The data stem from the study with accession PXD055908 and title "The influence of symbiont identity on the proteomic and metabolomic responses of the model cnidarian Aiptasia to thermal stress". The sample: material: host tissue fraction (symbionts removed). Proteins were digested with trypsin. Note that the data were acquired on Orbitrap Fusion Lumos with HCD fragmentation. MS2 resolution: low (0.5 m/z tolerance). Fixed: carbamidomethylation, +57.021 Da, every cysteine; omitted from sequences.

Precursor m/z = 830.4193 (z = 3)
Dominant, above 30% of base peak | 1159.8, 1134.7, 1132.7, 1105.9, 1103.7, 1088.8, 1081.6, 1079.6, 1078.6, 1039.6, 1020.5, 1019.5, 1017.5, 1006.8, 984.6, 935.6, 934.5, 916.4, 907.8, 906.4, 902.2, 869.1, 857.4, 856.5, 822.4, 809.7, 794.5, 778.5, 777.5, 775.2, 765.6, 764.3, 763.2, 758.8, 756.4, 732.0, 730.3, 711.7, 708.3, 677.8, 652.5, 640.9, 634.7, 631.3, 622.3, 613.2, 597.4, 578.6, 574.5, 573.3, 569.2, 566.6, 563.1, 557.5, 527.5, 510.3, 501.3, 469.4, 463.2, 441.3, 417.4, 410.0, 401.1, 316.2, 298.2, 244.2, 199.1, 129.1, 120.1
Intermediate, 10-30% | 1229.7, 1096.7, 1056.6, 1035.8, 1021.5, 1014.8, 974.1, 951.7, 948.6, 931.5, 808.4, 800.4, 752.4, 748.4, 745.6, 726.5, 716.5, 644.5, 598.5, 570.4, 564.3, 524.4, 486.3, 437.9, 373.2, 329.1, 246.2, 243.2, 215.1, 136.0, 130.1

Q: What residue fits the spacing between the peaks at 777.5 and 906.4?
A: Here the gap is 128.9, a match for glutamate (E) with its residue mass of 129.0.

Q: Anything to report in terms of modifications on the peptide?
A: Yes, as follows: oxidation on M13.

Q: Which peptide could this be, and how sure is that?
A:
* VPQSGPPNELLEM[Oxidation]FGISASCIVK [99%]

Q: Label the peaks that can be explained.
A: 246.2 = y2+ | 764.3 = y7+ | 934.5 = y9+ | 1081.6 = y10+ | 1039.6 = y19++ | 777.5 = b8+ | 906.4 = b9+ | 1019.5 = b10+ | 1132.7 = b11+ | 631.3 = b12++ | 778.5 = b14++ | 129.1 = y1-H2O+ | 120.1 = immonium F | 935.6 = y9+ isotope | 1020.5 = b10+ isotope

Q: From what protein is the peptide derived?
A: transketolase (A0A913XI36), residues 596 to 618.